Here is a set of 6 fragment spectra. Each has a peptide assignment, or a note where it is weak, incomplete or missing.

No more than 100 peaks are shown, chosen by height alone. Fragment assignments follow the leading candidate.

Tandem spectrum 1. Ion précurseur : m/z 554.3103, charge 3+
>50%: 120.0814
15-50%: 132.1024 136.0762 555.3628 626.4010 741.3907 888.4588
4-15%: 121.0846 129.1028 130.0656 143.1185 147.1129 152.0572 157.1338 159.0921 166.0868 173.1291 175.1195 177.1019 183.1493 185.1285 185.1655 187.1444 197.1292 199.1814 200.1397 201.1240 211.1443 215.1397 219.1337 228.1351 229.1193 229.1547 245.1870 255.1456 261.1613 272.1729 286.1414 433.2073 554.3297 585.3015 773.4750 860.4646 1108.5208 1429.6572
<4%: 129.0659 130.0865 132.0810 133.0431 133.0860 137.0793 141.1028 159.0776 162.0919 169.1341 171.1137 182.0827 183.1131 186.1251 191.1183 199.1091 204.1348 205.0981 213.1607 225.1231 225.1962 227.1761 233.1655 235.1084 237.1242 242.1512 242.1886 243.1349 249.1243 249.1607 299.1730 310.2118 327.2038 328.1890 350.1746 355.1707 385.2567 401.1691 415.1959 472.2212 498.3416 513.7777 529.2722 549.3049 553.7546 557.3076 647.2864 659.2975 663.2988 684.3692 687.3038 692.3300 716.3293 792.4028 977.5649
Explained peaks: y1 = 175.12; y2 = 272.17; y3 = 385.26; y4 = 498.34; y6 = 626.40; y7 = 773.48; y9 = 977.56; b3 = 415.20; b4 = 472.22; b5 = 585.30; b6 = 684.37; b7 = 741.39; b8 = 888.46; y2-17 = 255.15; a5 = 557.31; a8 = 860.46; internal AGL = 242.15; internal GIVG = 327.20; imm(F) = 120.08; imm(F) iso1 = 121.08
Top candidate: REEGIVGFFAGLIPR
Reliability: 99%

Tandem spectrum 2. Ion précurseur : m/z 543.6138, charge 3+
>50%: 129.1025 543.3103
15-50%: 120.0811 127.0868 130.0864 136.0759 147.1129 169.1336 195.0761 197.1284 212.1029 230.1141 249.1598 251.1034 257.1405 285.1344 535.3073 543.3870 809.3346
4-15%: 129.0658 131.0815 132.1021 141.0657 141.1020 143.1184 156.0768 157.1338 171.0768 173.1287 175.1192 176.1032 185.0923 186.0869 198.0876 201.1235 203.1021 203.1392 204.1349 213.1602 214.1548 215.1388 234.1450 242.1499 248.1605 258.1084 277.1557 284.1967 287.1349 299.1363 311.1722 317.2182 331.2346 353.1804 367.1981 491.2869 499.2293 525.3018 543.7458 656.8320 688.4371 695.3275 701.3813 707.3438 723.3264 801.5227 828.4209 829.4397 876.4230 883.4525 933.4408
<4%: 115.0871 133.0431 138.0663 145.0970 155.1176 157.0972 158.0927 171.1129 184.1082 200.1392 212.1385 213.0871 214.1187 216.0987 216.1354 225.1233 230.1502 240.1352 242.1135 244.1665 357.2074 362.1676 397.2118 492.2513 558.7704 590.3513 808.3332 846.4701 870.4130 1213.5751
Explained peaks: y1 = 132.10; y2 = 203.14; b2 = 285.13; b4 = 499.23; b6 = 723.33; b6^2 = 362.17; b9^2 = 558.77; b10 = 1213.58; b11^2 = 656.83; a2 = 257.14; a6 = 695.33; imm(F) = 120.08
Top candidate: HFVDSHHQKPVNAI
Reliability: 70%

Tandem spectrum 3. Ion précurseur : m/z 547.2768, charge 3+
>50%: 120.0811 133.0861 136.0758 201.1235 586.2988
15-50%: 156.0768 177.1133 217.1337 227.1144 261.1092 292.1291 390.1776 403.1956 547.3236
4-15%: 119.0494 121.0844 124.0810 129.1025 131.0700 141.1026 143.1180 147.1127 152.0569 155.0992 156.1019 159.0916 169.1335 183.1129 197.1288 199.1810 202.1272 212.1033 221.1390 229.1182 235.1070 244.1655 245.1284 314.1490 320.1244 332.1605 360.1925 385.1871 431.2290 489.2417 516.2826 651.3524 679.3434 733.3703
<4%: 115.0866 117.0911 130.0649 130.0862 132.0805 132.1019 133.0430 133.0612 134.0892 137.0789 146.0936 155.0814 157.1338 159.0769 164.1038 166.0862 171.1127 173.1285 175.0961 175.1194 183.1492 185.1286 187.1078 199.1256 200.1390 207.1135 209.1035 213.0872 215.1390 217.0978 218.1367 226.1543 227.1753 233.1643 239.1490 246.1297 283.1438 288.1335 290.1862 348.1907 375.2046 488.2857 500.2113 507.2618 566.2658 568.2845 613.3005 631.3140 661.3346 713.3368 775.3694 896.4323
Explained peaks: y1 = 156.08; y2 = 227.11; y3 = 390.18; y4 = 489.24; y4^2 = 245.13; y5 = 586.30; y6 = 733.37; y7 = 896.43; b2 = 229.12; b6 = 631.31; y2-18 = 209.10; b6-18 = 613.30; a2 = 201.12; internal AI-28 = 157.13; internal SA = 159.08; internal PV-28 = 169.13; internal AI = 185.13; internal PV = 197.13; internal FS-28 = 207.11; internal FS-18 = 217.10; internal FS = 235.11; internal PFS-18 = 314.15; internal PFS = 332.16; internal AIY = 348.19; internal PVY = 360.19; internal PFSA = 403.20; internal PVYA = 431.23; internal YFPV = 507.26; internal PFSAI = 516.28; internal PFSAIY = 679.34; imm(F) = 120.08; imm(Y) = 136.08; imm(F) iso1 = 121.08; imm(Y) iso1 = 137.08; a2 iso1 = 202.13
Top candidate: DIPFSAIYFPVYAH
Reliability: 99%

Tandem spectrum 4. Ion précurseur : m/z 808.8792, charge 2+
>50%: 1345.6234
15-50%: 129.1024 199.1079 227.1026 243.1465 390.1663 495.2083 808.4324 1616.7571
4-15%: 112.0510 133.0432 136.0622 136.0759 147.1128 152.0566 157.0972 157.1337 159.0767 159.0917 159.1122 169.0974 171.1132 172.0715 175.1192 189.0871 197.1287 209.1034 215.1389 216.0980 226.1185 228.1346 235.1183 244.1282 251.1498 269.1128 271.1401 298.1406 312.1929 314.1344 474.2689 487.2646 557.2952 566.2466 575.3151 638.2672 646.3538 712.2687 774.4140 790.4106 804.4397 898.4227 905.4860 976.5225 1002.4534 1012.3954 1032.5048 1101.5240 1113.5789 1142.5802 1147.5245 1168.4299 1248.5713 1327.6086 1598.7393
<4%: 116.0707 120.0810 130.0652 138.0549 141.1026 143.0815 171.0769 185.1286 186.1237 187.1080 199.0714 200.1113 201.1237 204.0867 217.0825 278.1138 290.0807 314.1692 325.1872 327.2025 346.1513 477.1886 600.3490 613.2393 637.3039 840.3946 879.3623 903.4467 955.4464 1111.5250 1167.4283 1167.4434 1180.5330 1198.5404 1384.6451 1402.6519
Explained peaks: y1 = 175.12; y5 = 487.26; y6 = 600.35; y8 = 804.44; y9 = 905.49; y10 = 976.52; y11 = 1113.58; y11^2 = 557.30; y12^2 = 637.30; y13 = 1402.65; b6 = 712.27; y13-18 = 1384.65; a2 = 187.11; prec = 1616.76; imm(F) = 120.08; imm(C(cam)) = 133.04
Top candidate: VDEC(cam)HATGFLGPTGR
Reliability: 90%

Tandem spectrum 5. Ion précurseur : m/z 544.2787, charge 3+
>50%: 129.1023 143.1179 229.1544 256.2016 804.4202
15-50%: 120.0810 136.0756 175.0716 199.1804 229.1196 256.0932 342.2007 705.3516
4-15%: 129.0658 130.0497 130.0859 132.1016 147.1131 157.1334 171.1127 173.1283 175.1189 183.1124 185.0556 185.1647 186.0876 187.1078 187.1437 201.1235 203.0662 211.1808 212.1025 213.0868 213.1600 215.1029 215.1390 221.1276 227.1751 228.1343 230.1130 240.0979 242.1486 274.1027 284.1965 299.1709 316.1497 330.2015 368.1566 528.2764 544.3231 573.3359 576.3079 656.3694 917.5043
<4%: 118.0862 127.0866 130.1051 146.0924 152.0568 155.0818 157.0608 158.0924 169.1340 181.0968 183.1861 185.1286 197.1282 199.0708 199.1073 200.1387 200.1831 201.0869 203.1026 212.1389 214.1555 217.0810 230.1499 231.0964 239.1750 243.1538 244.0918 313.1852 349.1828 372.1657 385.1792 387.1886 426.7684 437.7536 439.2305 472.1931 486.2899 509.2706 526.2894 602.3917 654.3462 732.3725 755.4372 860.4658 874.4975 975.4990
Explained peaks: y1 = 147.11; y7 = 860.47; b2 = 203.07; b3 = 274.10; b4 = 387.19; y1-18 = 129.10; y1-17 = 130.09; b2-18 = 185.06; b3-18 = 256.09; a2 = 175.07; y1-18 iso1 = 130.11
Top candidate: DSAIQQQVANLQM(cam)K
Reliability: 40%

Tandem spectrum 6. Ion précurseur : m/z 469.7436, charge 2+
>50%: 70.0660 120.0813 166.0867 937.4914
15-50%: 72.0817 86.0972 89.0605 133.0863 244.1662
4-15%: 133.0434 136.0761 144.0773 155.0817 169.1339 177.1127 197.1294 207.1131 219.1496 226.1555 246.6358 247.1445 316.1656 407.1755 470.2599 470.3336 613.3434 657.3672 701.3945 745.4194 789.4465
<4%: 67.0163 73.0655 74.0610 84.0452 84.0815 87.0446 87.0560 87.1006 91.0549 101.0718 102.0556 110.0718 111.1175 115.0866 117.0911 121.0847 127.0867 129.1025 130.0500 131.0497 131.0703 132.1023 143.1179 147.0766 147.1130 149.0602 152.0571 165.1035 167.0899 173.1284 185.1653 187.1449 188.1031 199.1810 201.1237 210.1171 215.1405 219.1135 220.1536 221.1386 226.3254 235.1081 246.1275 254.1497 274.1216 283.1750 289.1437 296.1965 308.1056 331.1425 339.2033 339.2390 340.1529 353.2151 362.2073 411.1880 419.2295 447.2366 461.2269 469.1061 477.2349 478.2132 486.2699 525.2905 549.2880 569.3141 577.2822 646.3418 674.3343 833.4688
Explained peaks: y1 = 166.09; y3 = 362.21; y4 = 419.23; b2 = 247.14; b3 = 407.18; b5 = 577.28; b6 = 674.33; a2 = 219.15; a5 = 549.29; a6 = 646.34; prec-17^2 = 461.23; internal GP-28 = 127.09; internal GP = 155.08; internal PV-28 = 169.13; internal PV = 197.13; internal C(cam)I-28 = 246.13; internal GPV = 254.15; internal C(cam)I = 274.12; internal FC(cam) = 308.11; internal C(cam)IG = 331.14; internal FC(cam)IG = 478.21; imm(P) = 70.07; imm(V) = 72.08; imm(L/I) = 86.10; imm(F) = 120.08; imm(C(cam)) = 133.04; imm(L/I) iso1 = 87.10; imm(F) iso1 = 121.08; y1 iso1 = 167.09; a2 iso1 = 220.15
Top candidate: VFC(cam)IGPVF
Reliability: 95%

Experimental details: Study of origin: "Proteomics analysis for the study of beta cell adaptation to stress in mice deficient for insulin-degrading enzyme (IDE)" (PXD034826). Sample species: Mus musculus. Islets (~100 per mouse) lysed in RIPA, ethanol-precipitated, reduced/alkylated (TCEP/CAA), trypsin digested; nanoLC on 50 cm C18 column, 180 min gradient, Q Exactive Plus, top-10 data-dependent HCD, triplicate injections. Proteolysis: trypsin. Fragment m/z values are singly charged equivalents where a charge could be assigned, and as recorded otherwise.